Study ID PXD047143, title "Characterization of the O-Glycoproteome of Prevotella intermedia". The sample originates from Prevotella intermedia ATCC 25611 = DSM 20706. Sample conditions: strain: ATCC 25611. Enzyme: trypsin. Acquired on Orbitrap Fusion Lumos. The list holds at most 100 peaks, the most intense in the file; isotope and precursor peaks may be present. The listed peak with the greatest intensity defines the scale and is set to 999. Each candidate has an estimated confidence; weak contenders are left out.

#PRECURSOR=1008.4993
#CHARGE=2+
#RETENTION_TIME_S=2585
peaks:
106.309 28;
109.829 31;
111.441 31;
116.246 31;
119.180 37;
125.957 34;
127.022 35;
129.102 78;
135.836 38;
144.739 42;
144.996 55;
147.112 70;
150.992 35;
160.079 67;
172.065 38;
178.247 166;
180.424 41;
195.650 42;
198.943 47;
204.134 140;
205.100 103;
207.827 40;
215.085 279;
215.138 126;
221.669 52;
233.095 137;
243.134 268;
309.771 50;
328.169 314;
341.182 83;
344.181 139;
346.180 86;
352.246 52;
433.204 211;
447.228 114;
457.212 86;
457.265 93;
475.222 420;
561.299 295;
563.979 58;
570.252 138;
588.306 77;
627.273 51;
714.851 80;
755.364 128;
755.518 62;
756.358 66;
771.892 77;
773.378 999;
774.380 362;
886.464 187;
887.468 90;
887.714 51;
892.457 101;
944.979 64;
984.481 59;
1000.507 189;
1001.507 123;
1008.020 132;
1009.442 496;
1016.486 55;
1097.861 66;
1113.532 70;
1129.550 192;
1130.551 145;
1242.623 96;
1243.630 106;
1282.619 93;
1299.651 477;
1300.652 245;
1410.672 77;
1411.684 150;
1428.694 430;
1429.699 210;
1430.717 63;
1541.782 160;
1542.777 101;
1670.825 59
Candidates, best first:
1. MTLEIEGLENLPDKNDGK (0.99)
PTMs: none; Monoisotopic mass: 2014.9881 Da; Matched intensity: 76%; Bond coverage: 14 of 17; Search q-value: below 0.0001; Precursor neutral mass: 2014.984 Da; Residues whose order the peaks leave open: M1-T2, P12-D13, N15-D16
Interpreted peaks: {"773.378": "y_7", "1299.651": "y_12", "1428.694": "y_13", "475.222": "b_4", "774.380": "y_7 M+1", "328.169": "b_3-H2O", "561.299": "y_5", "215.085": "b_2-H2O", "243.134": "int(LE)", "1300.652": "y_12 M+1", "433.204": "y_4", "1429.699": "y_13 M+1", "1129.550": "y_10", "1000.507": "y_9", "886.464": "y_8", "1541.782": "y_14", "1130.551": "y_10 M+1", "204.134": "y_2", "344.181": "int(TLE)", "570.252": "int(PDKND)", "233.095": "b_2", "755.364": "y_7-H2O", "215.138": "int(TL)", "1001.507": "y_9 M+1", "447.228": "a_4", "1243.630": "b_11", "205.100": "a_2", "1542.777": "y_14 M+1", "892.457": "y_16 2+", "1242.623": "y_11", "457.265": "int(TLEI)", "1282.619": "y_12-NH3", "887.468": "y_8 M+1", "346.180": "b_3", "457.212": "b_4-H2O", "341.182": "int(PDK)", "714.851": "y_13 2+", "129.102": "y_1-H2O", "588.306": "b_5", "147.112": "y_1", "756.358": "b_7-H2O", "1670.825": "y_15", "627.273": "int(PDKNDG)"}